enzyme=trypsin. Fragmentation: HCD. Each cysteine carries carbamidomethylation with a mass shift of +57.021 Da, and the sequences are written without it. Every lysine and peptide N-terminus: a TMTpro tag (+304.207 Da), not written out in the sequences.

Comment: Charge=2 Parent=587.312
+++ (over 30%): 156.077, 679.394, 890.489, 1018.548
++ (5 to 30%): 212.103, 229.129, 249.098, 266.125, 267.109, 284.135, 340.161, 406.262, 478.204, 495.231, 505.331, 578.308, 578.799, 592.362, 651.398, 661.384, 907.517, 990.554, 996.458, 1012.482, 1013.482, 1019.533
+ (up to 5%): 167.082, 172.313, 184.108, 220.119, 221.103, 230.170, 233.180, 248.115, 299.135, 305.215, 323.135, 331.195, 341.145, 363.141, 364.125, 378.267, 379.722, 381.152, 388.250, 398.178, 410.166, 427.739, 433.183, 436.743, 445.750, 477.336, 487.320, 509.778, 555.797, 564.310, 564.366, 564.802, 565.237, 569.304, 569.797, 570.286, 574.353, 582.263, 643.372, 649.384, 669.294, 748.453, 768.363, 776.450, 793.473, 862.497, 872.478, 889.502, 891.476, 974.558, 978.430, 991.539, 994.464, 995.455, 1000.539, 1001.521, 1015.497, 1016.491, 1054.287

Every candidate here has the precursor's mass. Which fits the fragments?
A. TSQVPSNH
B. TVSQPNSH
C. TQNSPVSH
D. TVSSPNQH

Candidate D, TVSSPNQH. The b and y ions that match come to 4 for A, 8 for B, 5 for C and 14 for D.

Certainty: 0.99
Peak assignments: {"y1": 156.077, "b4": 679.394, "b7": 1018.548, "b6": 890.489, "precursor-NH3 2+": 578.799, "b4-H2O": 661.384, "b3": 592.362, "y2-NH3": 267.109, "y4": 495.231, "b2": 505.331, "int. PN": 212.103, "b1": 406.262, "int. PNQ": 340.161, "a7": 990.554, "a4": 651.398, "y4-NH3": 478.204, "precursor-H2O 2+": 578.308, "y2-H2O": 266.125, "y2": 284.135, "a6": 862.497, "b3-H2O": 574.353, "y7": 768.363, "y3": 398.178, "y5": 582.263, "b7-NH3": 1001.521, "y6": 669.294, "b7-H2O": 1000.539, "a2": 477.336, "int. SPN": 299.135, "whole tag": 305.215, "b2-H2O": 487.320, "b6-H2O": 872.478, "y3-NH3": 381.152, "a5": 748.453, "a1": 378.267, "b5": 776.450, "int. PN-CO": 184.108, "y5-NH3": 565.237, "a3": 564.366}